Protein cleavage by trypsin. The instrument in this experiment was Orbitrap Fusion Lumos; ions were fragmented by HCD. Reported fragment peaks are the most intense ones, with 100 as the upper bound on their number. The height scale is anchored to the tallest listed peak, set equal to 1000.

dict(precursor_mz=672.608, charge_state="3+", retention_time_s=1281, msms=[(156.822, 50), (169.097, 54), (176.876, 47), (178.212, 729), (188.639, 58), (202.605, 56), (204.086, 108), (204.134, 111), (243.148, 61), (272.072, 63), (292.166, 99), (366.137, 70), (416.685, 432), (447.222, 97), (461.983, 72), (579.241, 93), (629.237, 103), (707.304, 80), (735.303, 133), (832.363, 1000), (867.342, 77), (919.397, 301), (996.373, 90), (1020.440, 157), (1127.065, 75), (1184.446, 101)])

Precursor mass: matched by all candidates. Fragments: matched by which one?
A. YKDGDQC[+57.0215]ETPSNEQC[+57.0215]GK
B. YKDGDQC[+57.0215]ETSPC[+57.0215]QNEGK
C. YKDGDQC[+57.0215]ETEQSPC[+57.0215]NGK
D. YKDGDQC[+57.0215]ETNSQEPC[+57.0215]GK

Answer: B (YKDGDQC[+57.0215]ETSPC[+57.0215]QNEGK).

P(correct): 99%
Fragment matches:
204.134  y2+
447.222  y4+
735.303  y6+
832.363  y7+
416.685  y7++
919.397  y8+
1020.440  y9+
292.166  b2+
579.241  b5+
707.304  b6+
996.373  b8+
1184.446  b10+
629.237  internal-PC[+57.0215]QNE